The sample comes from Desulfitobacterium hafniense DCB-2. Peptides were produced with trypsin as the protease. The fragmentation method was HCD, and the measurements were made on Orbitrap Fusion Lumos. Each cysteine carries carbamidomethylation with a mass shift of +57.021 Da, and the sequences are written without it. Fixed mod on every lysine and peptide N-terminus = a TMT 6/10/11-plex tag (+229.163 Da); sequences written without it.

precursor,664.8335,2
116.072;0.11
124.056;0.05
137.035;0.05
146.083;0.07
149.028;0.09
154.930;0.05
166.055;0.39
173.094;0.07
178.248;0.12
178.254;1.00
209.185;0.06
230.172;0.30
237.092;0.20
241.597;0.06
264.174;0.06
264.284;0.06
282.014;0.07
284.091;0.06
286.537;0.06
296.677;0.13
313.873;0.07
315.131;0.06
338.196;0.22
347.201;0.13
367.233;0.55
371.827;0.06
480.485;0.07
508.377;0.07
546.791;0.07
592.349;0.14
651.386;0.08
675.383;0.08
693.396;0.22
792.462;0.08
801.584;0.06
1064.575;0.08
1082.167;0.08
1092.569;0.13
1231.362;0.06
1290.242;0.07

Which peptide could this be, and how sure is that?
HPQTVGNEAM[Oxidation]
Confidence in the match: 99%
Competing matches: none found

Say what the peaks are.
166.06	y1
237.09	y2
367.23	b1
592.35	b3
693.40	b4
792.46	b5
1092.57	b8
546.79	b8++
173.09	y2-CH4SO
675.38	b4-H2O
1064.58	a8
315.13	int NEA
230.17	cleaved tag